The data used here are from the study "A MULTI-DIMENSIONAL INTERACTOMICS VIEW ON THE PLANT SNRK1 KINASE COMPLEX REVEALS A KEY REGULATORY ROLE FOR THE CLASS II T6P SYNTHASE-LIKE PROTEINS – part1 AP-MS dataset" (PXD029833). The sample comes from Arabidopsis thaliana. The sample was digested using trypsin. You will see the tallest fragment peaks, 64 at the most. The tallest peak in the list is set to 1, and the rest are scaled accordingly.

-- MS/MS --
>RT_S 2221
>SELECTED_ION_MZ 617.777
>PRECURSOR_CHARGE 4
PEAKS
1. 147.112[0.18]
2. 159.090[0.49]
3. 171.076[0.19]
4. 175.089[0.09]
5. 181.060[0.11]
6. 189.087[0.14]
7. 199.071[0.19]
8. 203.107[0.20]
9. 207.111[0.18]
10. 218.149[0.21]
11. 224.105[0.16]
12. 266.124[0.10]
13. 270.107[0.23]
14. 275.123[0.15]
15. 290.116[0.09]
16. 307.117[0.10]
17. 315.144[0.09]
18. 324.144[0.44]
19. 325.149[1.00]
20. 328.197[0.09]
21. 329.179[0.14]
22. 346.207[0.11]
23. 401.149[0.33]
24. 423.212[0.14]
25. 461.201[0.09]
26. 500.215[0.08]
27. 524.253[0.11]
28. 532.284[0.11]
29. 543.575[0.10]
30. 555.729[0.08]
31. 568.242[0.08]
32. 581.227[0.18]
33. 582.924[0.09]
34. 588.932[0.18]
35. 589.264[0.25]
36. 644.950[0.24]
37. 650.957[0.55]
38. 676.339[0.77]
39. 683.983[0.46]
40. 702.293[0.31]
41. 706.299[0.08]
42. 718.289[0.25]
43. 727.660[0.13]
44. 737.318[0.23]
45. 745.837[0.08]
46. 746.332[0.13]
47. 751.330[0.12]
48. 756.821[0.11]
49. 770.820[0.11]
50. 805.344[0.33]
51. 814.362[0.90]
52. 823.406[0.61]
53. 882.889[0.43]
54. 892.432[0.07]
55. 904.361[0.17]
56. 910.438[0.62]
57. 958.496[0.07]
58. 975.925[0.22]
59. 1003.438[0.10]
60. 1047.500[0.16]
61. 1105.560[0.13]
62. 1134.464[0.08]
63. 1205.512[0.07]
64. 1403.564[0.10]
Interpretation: ESAMVWHHQEADHSFGSWQAK
ID confidence: 99%
PTMs: none
Explained intensity: 70%
Backbone bonds with an ion: 15 of 20
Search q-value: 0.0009
Neutral mass: 2467.079 Da
Order taken from the database: E1-S2, Q9-D12, G16-S17
Assigned peaks:
- 147.112: y1+
- 159.090: immonium W
- 189.087: a2+
- 199.071: b2-H2O+
- 218.149: y2+
- 266.124: internal HQ
- 270.107: b3-H2O+
- 275.123: internal HH
- 290.116: internal SAM
- 315.144: internal WQ
- 324.144: internal WH
- 328.197: y3-H2O+
- 329.179: y3-NH3+
- 346.207: y3+
- 401.149: b4-H2O+
- 423.212: internal VWH
- 461.201: internal WHH
- 500.215: b5-H2O+
- 524.253: y9++
- 532.284: y4+
- 588.932: y15+++
- 589.264: internal WHHQ
- 650.957: y16+++
- 676.339: y6+
- 683.983: y17+++
- 702.293: b12-H2O++
- 727.660: y18+++
- 737.318: y13-NH3++
- 745.837: y13++
- 746.332: y13++ M+1
- 751.330: y19+++
- 770.820: b13-H2O++
- 814.362: y14++
- 823.406: y7+
- 882.889: y15++
- 892.432: y8-H2O+
- 910.438: y8+
- 975.925: y16++
- 1047.500: y9+
- 1403.564: b12-H2O+